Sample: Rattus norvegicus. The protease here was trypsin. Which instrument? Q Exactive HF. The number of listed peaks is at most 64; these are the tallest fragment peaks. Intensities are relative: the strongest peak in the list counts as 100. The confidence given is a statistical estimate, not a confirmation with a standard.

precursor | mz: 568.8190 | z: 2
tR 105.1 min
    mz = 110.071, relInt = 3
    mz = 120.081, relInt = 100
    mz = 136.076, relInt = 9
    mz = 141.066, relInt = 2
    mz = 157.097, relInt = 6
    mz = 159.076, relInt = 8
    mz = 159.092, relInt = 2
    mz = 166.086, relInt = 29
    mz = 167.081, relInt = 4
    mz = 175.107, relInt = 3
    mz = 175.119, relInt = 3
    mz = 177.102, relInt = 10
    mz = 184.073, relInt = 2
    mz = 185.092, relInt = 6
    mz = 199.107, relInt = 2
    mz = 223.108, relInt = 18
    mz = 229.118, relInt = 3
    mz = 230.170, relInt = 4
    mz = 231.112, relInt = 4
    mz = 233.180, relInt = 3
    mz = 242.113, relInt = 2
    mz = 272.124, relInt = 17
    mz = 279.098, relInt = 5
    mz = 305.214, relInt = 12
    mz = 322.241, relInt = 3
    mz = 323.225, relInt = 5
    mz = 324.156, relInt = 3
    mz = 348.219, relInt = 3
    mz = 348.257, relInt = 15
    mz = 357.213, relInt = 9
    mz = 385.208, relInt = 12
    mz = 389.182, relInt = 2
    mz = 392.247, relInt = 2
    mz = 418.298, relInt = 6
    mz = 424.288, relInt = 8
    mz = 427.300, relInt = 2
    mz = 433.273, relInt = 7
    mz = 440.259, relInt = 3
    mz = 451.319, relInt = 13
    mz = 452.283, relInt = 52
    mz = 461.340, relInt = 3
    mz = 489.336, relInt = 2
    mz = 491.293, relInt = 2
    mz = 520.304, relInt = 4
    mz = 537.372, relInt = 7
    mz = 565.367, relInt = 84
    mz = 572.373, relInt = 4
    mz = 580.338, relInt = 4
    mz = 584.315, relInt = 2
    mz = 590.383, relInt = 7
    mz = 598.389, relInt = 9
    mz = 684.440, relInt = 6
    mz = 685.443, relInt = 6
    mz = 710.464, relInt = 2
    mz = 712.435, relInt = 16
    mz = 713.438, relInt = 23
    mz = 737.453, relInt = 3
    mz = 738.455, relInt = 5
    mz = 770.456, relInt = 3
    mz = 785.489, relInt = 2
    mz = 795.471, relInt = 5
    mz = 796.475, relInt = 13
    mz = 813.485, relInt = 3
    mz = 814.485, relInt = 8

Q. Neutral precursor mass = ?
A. M = (m/z − 1.00728) × 2 = 1135.623 Da.

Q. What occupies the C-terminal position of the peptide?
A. That is phenylalanine (F).

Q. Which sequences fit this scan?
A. [TMTpro]-FLFTTGF
Match confidence: very high, 98%

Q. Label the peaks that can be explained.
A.
- 166.09: y1
- 223.11: y2
- 324.16: y3
- 452.28: b1
- 565.37: b2
- 712.44: b3
- 813.49: b4
- 795.47: b4-H2O
- 424.29: a1
- 537.37: a2
- 684.44: a3
- 785.49: a4
- 141.07: int(TG-H2O)
- 159.08: int(TG)
- 120.08: immonium F
- 305.21: tag ion

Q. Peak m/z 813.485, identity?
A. The peak at m/z 813.485 belongs to b4, i.e. the first 4 residues (FLFT), charge 1+.

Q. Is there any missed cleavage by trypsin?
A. Count: 0.

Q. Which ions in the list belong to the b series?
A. b1, b2, b3 and b4.